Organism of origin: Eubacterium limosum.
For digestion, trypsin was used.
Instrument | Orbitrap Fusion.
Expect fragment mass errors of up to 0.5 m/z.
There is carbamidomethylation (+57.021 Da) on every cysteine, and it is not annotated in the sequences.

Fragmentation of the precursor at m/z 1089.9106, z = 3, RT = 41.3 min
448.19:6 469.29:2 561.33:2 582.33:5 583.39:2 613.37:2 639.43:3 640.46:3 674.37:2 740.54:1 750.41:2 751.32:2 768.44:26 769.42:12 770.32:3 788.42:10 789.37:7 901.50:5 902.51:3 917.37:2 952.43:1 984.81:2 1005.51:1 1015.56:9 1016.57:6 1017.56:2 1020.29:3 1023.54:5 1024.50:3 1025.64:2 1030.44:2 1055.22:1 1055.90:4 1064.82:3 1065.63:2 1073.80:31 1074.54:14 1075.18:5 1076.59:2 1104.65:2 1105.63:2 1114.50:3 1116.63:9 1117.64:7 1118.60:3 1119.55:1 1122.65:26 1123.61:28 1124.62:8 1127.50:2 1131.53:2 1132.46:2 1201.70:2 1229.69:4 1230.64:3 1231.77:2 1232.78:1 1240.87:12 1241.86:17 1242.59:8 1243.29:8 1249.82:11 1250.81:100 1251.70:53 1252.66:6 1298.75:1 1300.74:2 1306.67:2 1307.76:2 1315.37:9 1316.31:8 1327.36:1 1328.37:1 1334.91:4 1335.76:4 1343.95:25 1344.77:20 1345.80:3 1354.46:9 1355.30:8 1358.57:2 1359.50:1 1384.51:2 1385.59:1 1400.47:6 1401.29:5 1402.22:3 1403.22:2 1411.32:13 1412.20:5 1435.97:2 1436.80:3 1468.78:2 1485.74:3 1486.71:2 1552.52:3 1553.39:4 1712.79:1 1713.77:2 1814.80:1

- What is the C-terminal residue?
  Lysine (K)

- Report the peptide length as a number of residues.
  Residues: 32.

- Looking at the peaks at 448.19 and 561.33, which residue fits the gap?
  The interval measures 113.14 and matches leucine or isoleucine (L/I), residue mass 113.08.

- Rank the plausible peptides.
  AVQVALGEPSAVPAGQYAEEALTNLNLLDSVK [very strong, 99%]

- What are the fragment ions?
  1250.81 is y(24)++; 1073.80 is y(20)++; 768.44 is b(8); 1122.65 is b(12); 1343.95 is y(26)++; 1241.86 is y(24)-H2O++; 769.42 is b(8) iso1; 1240.87 is b(25)++; 788.42 is y(7); 1116.63 is y(10); 1015.56 is y(9); 1354.46 is b(27)++; 1315.37 is y(25)++; 1117.64 is y(10) iso1; 1400.47 is y(27)++; 1016.57 is y(9) iso1; 448.19 is y(4); 582.33 is b(6); 1023.54 is b(11); 901.50 is y(8); 1229.69 is y(11); 1024.50 is b(11) iso1; 639.43 is b(7); 1230.64 is y(11) iso1; 902.51 is y(8) iso1; 561.33 is y(5); 1076.59 is b(22)++; 469.29 is b(5); 583.39 is b(6) iso1

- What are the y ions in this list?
  y4, y5, y7, y8, y9, y10, y11, y20, y24, y25, y26 and y27.

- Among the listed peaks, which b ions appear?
  b5, b6, b7, b8, b11, b12, b22, b25 and b27.

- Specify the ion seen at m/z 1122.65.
  What appears at m/z 1122.65 is b(12), namely the first 12 residues (AVQVALGEPSAV), charge 1+.